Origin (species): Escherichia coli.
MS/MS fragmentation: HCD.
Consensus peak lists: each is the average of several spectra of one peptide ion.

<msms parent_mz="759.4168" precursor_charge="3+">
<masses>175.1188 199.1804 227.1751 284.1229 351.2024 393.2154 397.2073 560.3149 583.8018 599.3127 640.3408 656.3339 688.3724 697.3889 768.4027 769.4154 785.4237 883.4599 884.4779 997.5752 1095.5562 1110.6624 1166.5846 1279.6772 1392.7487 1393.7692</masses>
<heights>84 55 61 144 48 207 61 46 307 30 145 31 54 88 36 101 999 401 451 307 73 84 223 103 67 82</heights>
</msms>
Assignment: ARLEEGLNPN(+0.98)AILVPQQGVTR
Estimated confidence: high, 99%
PTMs: deamidation on N10; Explained intensity: 99%; Bond coverage: 12 of 20; Source protein: Multidrug efflux pump subunit AcrA (acrA, P0AE06); Residues: 295-315; Organism: Escherichia coli; Order taken from the database: A1-E5, P9-N10, Q17-T20
Fragment ions:
  175.12 y1
  199.18 internal IL-28
  227.18 internal IL
  284.12 internal PN(+0.98)A
  393.22 y7(2+)
  397.21 internal PN(+0.98)AI
  560.31 y5
  583.80 b11(2+)
  599.31 b5
  640.34 b12(2+)
  656.33 b6
  688.37 y6
  697.39 y13(2+)
  768.40 y7-17
  769.42 b7
  785.42 y7
  883.46 b8
  884.48 y8
  997.58 y9
  1095.56 b10
  1110.66 y10
  1166.58 b11
  1279.68 b12
  1392.75 b13
  1393.77 y13